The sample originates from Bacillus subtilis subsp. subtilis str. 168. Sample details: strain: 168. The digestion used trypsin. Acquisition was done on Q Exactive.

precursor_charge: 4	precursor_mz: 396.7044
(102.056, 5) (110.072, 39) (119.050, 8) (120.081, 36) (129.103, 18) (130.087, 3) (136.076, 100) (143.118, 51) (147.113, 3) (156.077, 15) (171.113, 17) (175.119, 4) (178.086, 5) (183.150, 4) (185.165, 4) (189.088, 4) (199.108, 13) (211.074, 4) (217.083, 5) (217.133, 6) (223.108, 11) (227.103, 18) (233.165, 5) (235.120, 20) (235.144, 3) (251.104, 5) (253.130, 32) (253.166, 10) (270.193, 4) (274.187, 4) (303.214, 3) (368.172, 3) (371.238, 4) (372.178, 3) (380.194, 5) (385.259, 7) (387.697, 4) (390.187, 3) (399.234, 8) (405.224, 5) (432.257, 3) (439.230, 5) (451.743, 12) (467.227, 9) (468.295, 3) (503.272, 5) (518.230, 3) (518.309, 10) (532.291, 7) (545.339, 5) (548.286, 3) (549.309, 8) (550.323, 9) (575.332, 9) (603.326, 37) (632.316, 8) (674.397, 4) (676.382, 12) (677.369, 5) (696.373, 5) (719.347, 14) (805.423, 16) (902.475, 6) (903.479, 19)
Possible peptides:
#1 IREFGVYSELHPH (almost certain)
Modifications: none; Elemental formula: C73H106N20O20; Observed mass: 1582.788 Da; Cleavage: one end was not made by the enzyme
What each peak is:
(102.056, 5) [immonium E] (110.072, 39) [immonium H] (119.050, 8) [none] (120.081, 36) [immonium F] (129.103, 18) [none] (130.087, 3) [none] (136.076, 100) [immonium Y] (143.118, 51) [none] (147.113, 3) [none] (156.077, 15) [y1] (171.113, 17) [none] (175.119, 4) [none] (178.086, 5) [none] (183.150, 4) [none] (185.165, 4) [none] (189.088, 4) [internal-SE-CO] (199.108, 13) [none] (211.074, 4) [none] (217.083, 5) [internal-SE] (217.133, 6) [none] (223.108, 11) [internal-YS-CO] (227.103, 18) [none] (233.165, 5) [none] (235.120, 20) [y2-H2O] (235.144, 3) [none] (251.104, 5) [internal-YS] (253.130, 32) [y2] (253.166, 10) [b2-NH3] (270.193, 4) [b2] (274.187, 4) [none] (303.214, 3) [none] (368.172, 3) [none] (371.238, 4) [a3] (372.178, 3) [y3-H2O] (380.194, 5) [internal-ELH] (385.259, 7) [none] (387.697, 4) [none] (390.187, 3) [y3] (399.234, 8) [b3] (405.224, 5) [none] (432.257, 3) [none] (439.230, 5) [none] (451.743, 12) [none] (467.227, 9) [internal-FGVY] (468.295, 3) [none] (503.272, 5) [y4] (518.230, 3) [none] (518.309, 10) [none] (532.291, 7) [none] (545.339, 5) [none] (548.286, 3) [none] (549.309, 8) [none] (550.323, 9) [none] (575.332, 9) [a5] (603.326, 37) [b5] (632.316, 8) [y5] (674.397, 4) [none] (676.382, 12) [none] (677.369, 5) [none] (696.373, 5) [none] (719.347, 14) [y6] (805.423, 16) [none] (902.475, 6) [none] (903.479, 19) [none]